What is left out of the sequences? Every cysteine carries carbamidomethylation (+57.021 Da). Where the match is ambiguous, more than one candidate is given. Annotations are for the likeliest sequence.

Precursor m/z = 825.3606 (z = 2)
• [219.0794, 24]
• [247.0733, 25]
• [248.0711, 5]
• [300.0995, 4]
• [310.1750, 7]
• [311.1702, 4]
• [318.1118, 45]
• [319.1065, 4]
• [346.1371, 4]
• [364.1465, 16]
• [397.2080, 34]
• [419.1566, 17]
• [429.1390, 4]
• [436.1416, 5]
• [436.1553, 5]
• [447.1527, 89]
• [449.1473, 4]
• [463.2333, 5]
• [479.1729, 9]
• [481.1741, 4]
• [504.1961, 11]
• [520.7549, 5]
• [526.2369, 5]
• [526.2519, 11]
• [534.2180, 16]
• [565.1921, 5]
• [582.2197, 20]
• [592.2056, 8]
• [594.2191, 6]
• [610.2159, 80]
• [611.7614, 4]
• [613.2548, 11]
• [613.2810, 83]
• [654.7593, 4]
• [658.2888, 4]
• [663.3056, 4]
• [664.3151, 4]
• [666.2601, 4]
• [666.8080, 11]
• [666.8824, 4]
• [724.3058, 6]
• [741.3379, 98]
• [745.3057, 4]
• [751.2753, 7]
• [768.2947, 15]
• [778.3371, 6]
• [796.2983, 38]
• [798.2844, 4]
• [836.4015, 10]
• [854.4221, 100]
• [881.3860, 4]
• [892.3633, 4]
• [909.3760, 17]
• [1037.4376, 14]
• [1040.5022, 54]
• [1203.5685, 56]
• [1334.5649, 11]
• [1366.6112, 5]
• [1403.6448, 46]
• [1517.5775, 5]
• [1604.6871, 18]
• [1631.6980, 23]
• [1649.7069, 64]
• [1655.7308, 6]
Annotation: 310.1750 = y2, 397.2080 = y3, 526.2519 = y4, 613.2810 = y5, 741.3379 = y6, 854.4221 = y7, 1040.5022 = y8, 520.7549 = y8++, 1203.5685 = y9, 666.8080 = y10++, 1403.6448 = y11, 247.0733 = b2, 318.1118 = b3, 447.1527 = b4, 610.2159 = b5, 796.2983 = b6, 909.3760 = b7, 1037.4376 = b8, 724.3058 = y6-NH3, 658.2888 = y10-NH3++, 300.0995 = b3-H2O, 429.1390 = b4-H2O, 592.2056 = b5-H2O, 219.0794 = a2, 419.1566 = a4, 582.2197 = a5, 881.3860 = a7, 1649.7069 = p, 346.1371 = int(AEY-H2O), 364.1465 = int(AEY), 463.2333 = int(YWL)
Best hit: DMAEYWLQSESYK
How sure: 99%
Modified residues: none; Calculated mass: 1648.7079 Da; Explained intensity: 81%; Source protein: ATP-dependent permease PDR15 (PDR15, Q04182); Species: Saccharomyces cerevisiae; Neutral mass: 1648.707 Da

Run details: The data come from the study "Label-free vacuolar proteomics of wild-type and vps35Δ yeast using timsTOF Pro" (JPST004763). Organism(s): Saccharomyces cerevisiae. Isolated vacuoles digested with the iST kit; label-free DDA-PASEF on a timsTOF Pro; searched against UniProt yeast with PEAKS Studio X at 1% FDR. Recorded for this sample: strain: BY4741; material: isolated vacuoles; genotype: vps35 deletion; time: stationary phase. Peptides were produced with trypsin as the protease. Which instrument? timsTOF Pro.